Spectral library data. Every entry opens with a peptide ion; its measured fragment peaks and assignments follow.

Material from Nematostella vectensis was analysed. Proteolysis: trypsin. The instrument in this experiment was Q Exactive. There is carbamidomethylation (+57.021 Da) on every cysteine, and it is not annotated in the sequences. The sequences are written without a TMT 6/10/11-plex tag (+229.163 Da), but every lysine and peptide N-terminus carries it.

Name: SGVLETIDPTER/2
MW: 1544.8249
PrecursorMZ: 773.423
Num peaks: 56
102.055 1 E immonium
110.071 2
112.087 2 R-NH3 immonium
140.047 3
158.092 2 y1-NH3
171.112 1 int PT-CO
175.119 22 y1
176.159 2
188.159 2
199.107 2 int PT
226.118 1
230.170 16 whole tag
231.097 1 int ET
248.180 1
269.124 2
287.134 2 y2-NH3
289.207 2 a1
304.161 2 y2
307.105 1
310.139 1 int PTE-H2O
317.202 5 b1
328.149 1 int PTE
345.176 1
374.223 7 b2
376.275 2
388.182 2 y3-NH3
442.230 1
445.296 6 a3
458.235 4
473.291 14 b3
484.251 5 y4-H2O
502.261 100 y4
558.382 1 a4
586.375 10 b4
600.262 1 y5-NH3
687.421 2 a5
693.896 1
715.417 13 b5
751.405 1
764.411 2 prec-H2O++
788.468 1 a6
798.454 3 b6-H2O
816.465 10 b6
831.418 2 y7
901.556 1 a7
911.539 2 b7-H2O
929.550 4 b7
960.463 2 y8
1026.564 2 b8-H2O
1044.575 42 b8
1073.545 3 y9
1229.635 3 y11
1316.667 2
1370.681 1
1387.706 4
1388.702 11
P(correct): 0.99

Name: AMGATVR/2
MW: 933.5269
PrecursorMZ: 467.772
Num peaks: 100
101.071 3
102.055 2
104.053 3 M immonium
110.071 24
112.087 12 R-NH3 immonium
113.071 3
115.087 8
116.070 9
120.081 41
132.069 3
132.080 2
133.043 2
136.075 23
142.097 8
156.077 2
157.108 3 y1-H2O
158.092 24 y1-NH3
158.136 2
165.102 16
169.096 3
173.128 7
175.119 100 y1
176.159 7
188.159 7
201.123 6
212.102 4 int GAT-H2O
227.120 2
230.113 2 int GAT
230.170 47 whole tag
242.080 2
248.180 2
253.092 2
257.160 11 y2-NH3
259.107 5
264.137 2
273.212 11 a1
276.134 8
280.656 2
287.191 3
301.206 16 b1
308.177 5
311.170 1
318.122 2
322.174 4
331.180 3
331.217 5
335.149 14
343.142 2
344.212 4
345.195 2
363.245 3
371.709 1
373.182 2
375.234 2 y3
376.275 13
390.205 4
396.255 14
403.177 2
404.253 2 a2
424.250 16
432.246 7 b2
447.311 4
458.764 5 prec-H2O++
486.214 1
489.269 17 b3
494.280 6
503.291 8 y5
507.275 4
527.266 4
532.310 8 a4
544.364 16
551.325 2
552.308 7
560.305 41 b4
564.219 3
590.309 4
617.325 11
624.354 4
633.357 11 a5
634.332 15 y6
643.342 17 b5-H2O
658.346 3
658.406 3
659.408 8
661.352 58 b5
663.286 3
689.379 2
705.369 14
710.390 3
714.416 6
732.375 2
732.433 4
733.376 6
742.417 3 b6-H2O
759.380 8
760.421 5 b6
770.440 2
776.405 25
777.403 95
890.504 15
P(correct): 0.95

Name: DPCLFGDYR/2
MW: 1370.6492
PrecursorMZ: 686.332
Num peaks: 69
101.071 1
102.055 1
110.071 4
112.087 4 R-NH3 immonium
115.086 4
116.016 1
116.070 2
120.080 9 F immonium
133.043 2 C(cam) immonium
136.075 13 Y immonium
157.108 2 y1-H2O
158.092 6 y1-NH3
175.118 26 y1
176.159 6
188.159 3
202.107 2
206.092 6
230.095 1 int PC-CO
230.169 21 whole tag
246.126 1 int CL-CO
247.195 1
248.180 3
251.102 2
258.089 6 int PC
273.211 13
274.120 1 int CL
278.150 1
280.164 1
314.181 1
320.123 2 int FGD
320.170 1 y2-H2O
321.154 9 y2-NH3
338.181 100 y2
343.207 1
343.253 2
345.196 41 b1
348.165 2
359.211 2
371.173 4 int PCL
376.275 2
473.327 1
490.249 1
493.202 1 y4-NH3
511.272 1
518.241 2 int PCLF
574.283 3 a3
587.321 2
602.278 10 b3
624.354 2
640.270 1 y5-NH3
640.825 1
657.295 2 y5
690.290 4 int PCLFGD
715.362 10 b4
770.377 1 y6
834.437 2 a5
857.452 2
862.429 5 b5
884.527 1
919.447 4 b6
930.406 1 y7
936.456 2
967.427 1
1010.435 2 y8-NH3
1027.462 42 y8
1034.477 24 b7
1142.489 1
1213.516 3
1214.641 3
P(correct): 0.99

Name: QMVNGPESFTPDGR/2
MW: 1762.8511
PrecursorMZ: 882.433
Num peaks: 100
100.051 2
100.103 2
101.071 2 Q immonium
110.071 6
112.087 5 R-NH3 immonium
115.087 3
116.070 3
120.081 7 F immonium
122.036 2
136.075 4
138.055 5
140.047 45
150.054 5
155.081 2 int GP
157.108 2 y1-H2O
158.092 7 y1-NH3
158.136 2
164.047 7
168.065 12
172.107 4
175.119 13 y1
176.159 14
182.057 5
188.159 6
190.118 2
204.086 4
213.086 5 int PD
215.113 6 y2-NH3
227.102 3 int PE
230.170 45 whole tag
232.140 100 y2
247.196 4
266.078 9
284.088 6
287.135 3
289.094 5
307.104 14
312.129 2
314.134 2 int PES
325.115 11
330.141 2 y3-NH3
330.233 13 a1
351.199 3
355.193 6
358.228 41 b1
366.177 2
369.208 4
376.275 6
384.187 4
427.192 11 y4-NH3
428.133 2
444.219 9 y4
446.141 2
450.162 2
461.274 8 a2
469.157 2
489.268 34 b2
513.253 3
531.262 2
537.269 2
545.267 2 y5
554.277 2
560.343 4 a3
588.336 17 b3
590.187 2
605.362 2
674.384 2 a4
692.334 2 y6
702.378 14 b4
759.399 9 b5
779.365 10 y7
850.967 3
860.919 11
968.484 2
985.493 5 b7
1005.457 5 y9
1055.511 3
1062.482 7 y10
1072.528 2 b8
1159.499 2 y11-NH3
1176.523 7 y11
1192.605 2
1202.579 2
1219.596 3 b9
1231.681 2
1275.594 6 y12
1303.626 2 b10-NH3
1320.631 3 b10
1389.617 2 y13-NH3
1406.625 3 y13
1407.636 13
1516.705 2
1532.717 2 b12
1533.722 10
1535.690 4
1588.695 2
1589.701 6
1605.720 2
1606.728 19
1746.844 12
P(correct): 0.99